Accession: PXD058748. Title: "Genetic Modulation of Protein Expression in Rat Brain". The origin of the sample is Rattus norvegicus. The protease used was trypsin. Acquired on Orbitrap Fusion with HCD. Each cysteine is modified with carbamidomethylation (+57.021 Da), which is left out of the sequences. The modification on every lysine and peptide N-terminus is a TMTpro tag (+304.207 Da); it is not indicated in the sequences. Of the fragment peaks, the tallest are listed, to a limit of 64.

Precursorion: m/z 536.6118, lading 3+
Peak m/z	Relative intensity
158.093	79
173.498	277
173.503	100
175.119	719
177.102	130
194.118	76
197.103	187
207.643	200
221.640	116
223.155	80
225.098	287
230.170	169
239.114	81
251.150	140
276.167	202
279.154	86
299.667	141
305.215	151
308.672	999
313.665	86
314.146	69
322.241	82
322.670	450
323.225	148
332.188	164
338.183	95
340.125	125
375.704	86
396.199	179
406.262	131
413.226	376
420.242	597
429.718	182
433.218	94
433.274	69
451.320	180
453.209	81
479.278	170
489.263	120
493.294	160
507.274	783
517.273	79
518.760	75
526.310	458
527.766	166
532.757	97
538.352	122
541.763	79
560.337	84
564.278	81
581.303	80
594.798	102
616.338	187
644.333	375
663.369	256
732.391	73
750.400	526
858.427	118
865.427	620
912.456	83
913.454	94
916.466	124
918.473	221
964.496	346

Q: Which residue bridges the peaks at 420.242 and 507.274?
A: The gap comes to 87.032. The residue that fits is serine (S), residue mass 87.032.

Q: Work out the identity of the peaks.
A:
| m/z | ion |
|---|---|
| 175.119 | y1+ |
| 276.167 | y2+ |
| 413.226 | y3+ |
| 526.310 | y4+ |
| 663.369 | y5+ |
| 332.188 | y5++ |
| 750.400 | y6+ |
| 375.704 | y6++ |
| 865.427 | y7+ |
| 433.218 | y7++ |
| 964.496 | y8+ |
| 594.798 | y10++ |
| 420.242 | b1+ |
| 507.274 | b2+ |
| 644.333 | b3+ |
| 322.670 | b3++ |
| 858.427 | b5+ |
| 429.718 | b5++ |
| 541.763 | b7++ |
| 158.093 | y1-NH3+ |
| 396.199 | y3-NH3+ |
| 732.391 | y6-H2O+ |
| 489.263 | b2-H2O+ |
| 313.665 | b3-H2O++ |
| 532.757 | b7-H2O++ |
| 479.278 | a2+ |
| 616.338 | a3+ |
| 197.103 | int SH-CO |
| 223.155 | int HL-CO |
| 225.098 | int SH |
| 239.114 | int HT |
| 251.150 | int HL |
| 338.183 | int SHL |
| 340.125 | int DSH |
| 453.209 | int DSHL |
| 305.215 | intact tag |

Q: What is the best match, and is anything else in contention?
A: DSHVDSHLHTR
Estimated probability: 99%
Could also be: none in contention

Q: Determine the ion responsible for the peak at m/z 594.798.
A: Peak at m/z 594.798, assigned y10++: the last 10 residues (SHVDSHLHTR), charge 2+.